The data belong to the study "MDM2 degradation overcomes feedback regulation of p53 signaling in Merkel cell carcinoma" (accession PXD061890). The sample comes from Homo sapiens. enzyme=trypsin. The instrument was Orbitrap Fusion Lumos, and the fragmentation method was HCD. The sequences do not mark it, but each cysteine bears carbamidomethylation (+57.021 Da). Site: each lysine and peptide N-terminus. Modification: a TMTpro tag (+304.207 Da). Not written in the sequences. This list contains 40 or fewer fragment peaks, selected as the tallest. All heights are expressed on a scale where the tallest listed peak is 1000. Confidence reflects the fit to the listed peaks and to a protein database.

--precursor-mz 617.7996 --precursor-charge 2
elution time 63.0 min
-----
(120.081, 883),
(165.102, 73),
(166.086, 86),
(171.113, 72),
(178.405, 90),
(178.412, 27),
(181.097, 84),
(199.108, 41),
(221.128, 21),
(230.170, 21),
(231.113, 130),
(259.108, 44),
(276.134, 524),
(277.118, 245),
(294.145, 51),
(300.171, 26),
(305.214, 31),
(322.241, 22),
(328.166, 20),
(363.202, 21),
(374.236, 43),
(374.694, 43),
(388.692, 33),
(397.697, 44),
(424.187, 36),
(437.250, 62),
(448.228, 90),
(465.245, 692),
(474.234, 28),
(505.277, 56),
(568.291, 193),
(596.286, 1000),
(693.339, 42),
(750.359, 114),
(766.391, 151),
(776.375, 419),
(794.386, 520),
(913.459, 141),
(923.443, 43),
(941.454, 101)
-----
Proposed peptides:
* CMPTFQF: 99%
Precursor mass error: -0.0 ppm
Protein: Thioredoxin (TXN, P10599)
Measured neutral mass: 1233.585 Da
Termini: one end was not made by the enzyme
Peak identities:
-----
(120.081, 883) = immonium F,
(165.102, 73) = n/a,
(166.086, 86) = y1,
(171.113, 72) = PT-CO internal,
(178.405, 90) = n/a,
(178.412, 27) = n/a,
(181.097, 84) = PT-H2O internal,
(199.108, 41) = PT internal,
(221.128, 21) = n/a,
(230.170, 21) = n/a,
(231.113, 130) = n/a,
(259.108, 44) = n/a,
(276.134, 524) = y2-H2O,
(277.118, 245) = y2-NH3,
(294.145, 51) = y2,
(300.171, 26) = n/a,
(305.214, 31) = intact tag,
(322.241, 22) = n/a,
(328.166, 20) = n/a,
(363.202, 21) = n/a,
(374.236, 43) = n/a,
(374.694, 43) = n/a,
(388.692, 33) = n/a,
(397.697, 44) = n/a,
(424.187, 36) = y3-NH3,
(437.250, 62) = a1,
(448.228, 90) = n/a,
(465.245, 692) = b1,
(474.234, 28) = PTFQ internal,
(505.277, 56) = n/a,
(568.291, 193) = a2,
(596.286, 1000) = b2,
(693.339, 42) = b3,
(750.359, 114) = n/a,
(766.391, 151) = a4,
(776.375, 419) = b4-H2O,
(794.386, 520) = b4,
(913.459, 141) = a5,
(923.443, 43) = b5-H2O,
(941.454, 101) = b5
-----